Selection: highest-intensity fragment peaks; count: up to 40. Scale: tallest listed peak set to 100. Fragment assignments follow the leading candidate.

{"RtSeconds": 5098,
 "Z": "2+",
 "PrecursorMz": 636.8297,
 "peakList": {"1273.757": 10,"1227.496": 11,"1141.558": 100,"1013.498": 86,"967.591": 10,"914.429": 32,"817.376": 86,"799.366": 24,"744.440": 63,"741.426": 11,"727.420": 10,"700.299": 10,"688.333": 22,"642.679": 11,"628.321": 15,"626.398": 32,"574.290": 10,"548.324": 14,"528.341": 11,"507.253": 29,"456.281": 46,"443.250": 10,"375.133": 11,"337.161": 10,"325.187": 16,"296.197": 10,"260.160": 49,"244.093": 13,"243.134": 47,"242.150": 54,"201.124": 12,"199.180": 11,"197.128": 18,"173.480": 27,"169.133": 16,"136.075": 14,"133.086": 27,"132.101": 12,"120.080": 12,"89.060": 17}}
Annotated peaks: [(132.101, "y_1"), (169.133, "int(PV-CO)"), (197.128, "int(PV)"), (201.124, "b_2"), (242.150, "y_2-H2O"), (243.134, "y_2-NH3"), (244.093, "int(NE)"), (260.160, "y_2"), (296.197, "b_3-H2O"), (325.187, "int(PVQ)"), (375.133, "int(EMN)"), (443.250, "b_4"), (456.281, "y_4"), (574.290, "b_5"), (628.321, "prec-NH3++"), (688.333, "b_6"), (799.366, "b_7-H2O"), (817.376, "b_7"), (914.429, "b_8"), (1013.498, "b_9"), (1141.558, "b_10")]
Best match: VTIEMNEPVQL
Confidence: 99%
Formula: C55H93N13O19S; Monoisotopic mass: 1271.6431 Da; Mass error: +1.3 ppm; Explained intensity: 67%; Bond coverage: 8 of 10; Source protein: Proliferating cell nuclear antigen (PCNA, P12004); Position in protein: 195-205; Organism: Homo sapiens; Residues the ladder does not order: V1-T2, I3-E4

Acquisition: The specimen is from Homo sapiens. Experimental condition: run type: fraction series; strain: SK-N-MC expressing HLA-A*02:01; material: cells; health: Ewing sarcoma; treatment: untreated; extract: HLA class I peptides (bb7.2 immunoprecipitation); fraction: 3. Prep note: protease digestion skipped. The instrument was Orbitrap Fusion.